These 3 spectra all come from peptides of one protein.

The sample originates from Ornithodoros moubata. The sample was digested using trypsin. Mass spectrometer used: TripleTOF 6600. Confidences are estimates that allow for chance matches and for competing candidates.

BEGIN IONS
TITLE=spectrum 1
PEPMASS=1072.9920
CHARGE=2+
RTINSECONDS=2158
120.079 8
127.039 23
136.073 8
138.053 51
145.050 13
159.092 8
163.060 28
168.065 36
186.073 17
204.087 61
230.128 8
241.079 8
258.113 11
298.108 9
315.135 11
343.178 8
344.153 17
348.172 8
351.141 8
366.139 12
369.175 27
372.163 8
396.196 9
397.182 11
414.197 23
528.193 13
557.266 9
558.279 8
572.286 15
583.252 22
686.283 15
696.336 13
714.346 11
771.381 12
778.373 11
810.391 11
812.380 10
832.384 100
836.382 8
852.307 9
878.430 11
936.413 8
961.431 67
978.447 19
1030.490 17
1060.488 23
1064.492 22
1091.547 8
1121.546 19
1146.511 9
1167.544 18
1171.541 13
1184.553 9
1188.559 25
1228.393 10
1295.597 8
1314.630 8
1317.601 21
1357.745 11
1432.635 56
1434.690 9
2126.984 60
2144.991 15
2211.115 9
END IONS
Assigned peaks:
mz,ion
832.384,y7
961.431,y8
1060.488,y9
1188.559,y10
1317.601,y11
1432.635,y12
258.113,b2
315.135,b3
414.197,b4
1184.553,b10
1171.541,y10-NH3
241.079,b2-NH3
298.108,b3-NH3
583.252,b5-NH3
696.336,b6-NH3
810.391,b7-H2O
1167.544,b10-NH3
1295.597,b11-H2O
1064.492,precursor-NH3(2+)
2144.991,precursor
343.178,GVW internal
686.283,PEC[Carbamidomethyl]GLE internal
159.092,immonium W
Candidates:
* QEGVWLDEQVEPEC[Carbamidomethyl]GLEK, probability 99%

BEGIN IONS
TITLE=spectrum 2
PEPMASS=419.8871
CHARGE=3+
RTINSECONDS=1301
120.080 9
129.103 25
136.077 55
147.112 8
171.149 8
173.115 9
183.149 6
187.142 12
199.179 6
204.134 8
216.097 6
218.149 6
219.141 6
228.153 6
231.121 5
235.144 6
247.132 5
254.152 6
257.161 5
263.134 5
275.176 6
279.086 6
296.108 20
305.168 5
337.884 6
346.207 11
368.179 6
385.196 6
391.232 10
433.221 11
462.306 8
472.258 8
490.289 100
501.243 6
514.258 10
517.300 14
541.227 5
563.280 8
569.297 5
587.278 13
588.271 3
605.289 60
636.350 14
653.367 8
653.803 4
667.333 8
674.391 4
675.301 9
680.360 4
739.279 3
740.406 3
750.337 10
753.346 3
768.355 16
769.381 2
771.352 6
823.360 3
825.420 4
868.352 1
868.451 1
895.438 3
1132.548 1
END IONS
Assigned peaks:
mz,ion
147.112,y1
218.149,y2
275.176,y3
346.207,y4
605.289,y7
768.355,y8
391.232,b3
653.367,b5
825.420,b7
129.103,y1-H2O
257.161,y3-H2O
472.258,y6-H2O
587.278,y7-H2O
588.271,y7-NH3
750.337,y8-H2O
636.350,b5-NH3
216.097,GSA internal
541.227,YVYD internal
136.077,immonium Y
Candidates:
* KVYVYDGSAGAK, probability 99%

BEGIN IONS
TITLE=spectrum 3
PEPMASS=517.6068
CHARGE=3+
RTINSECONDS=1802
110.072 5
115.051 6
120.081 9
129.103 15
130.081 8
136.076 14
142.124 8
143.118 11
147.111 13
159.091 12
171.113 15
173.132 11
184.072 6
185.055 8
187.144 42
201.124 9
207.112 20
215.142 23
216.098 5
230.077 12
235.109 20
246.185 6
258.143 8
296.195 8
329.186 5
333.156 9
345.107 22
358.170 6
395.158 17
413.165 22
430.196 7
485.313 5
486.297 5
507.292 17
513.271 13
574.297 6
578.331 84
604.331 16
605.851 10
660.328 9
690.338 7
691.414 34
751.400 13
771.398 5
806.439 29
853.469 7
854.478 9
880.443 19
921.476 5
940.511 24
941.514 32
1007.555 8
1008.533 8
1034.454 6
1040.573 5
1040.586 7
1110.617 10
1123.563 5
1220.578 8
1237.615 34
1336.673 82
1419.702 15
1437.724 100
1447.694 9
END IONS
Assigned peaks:
mz,ion
147.111,y1
604.331,y5
751.400,y6
880.443,y7
1008.533,y8
1123.563,y9
1237.615,y10
1336.673,y11
1437.724,y12
215.142,b2
129.103,y1-H2O
258.143,y2-H2O
1220.578,y10-NH3
660.328,y11-NH3(2+)
1419.702,y12-H2O
296.195,b3-H2O
187.144,a2
201.124,TV internal
230.077,ND internal
358.170,NDK internal
430.196,TVND internal
120.081,immonium F
Candidates:
* ITVNDKEFTLNEK, probability 99%

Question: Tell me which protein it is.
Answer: Galectin (A0A1Z5KY13).

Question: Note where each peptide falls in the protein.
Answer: ITVNDKEFTLNEK (115-127), QEGVWLDEQVEPECGLEK (221-238), KVYVYDGSAGAK (371-382).

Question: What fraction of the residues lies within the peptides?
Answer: 43 of 455 residues; coverage 9%.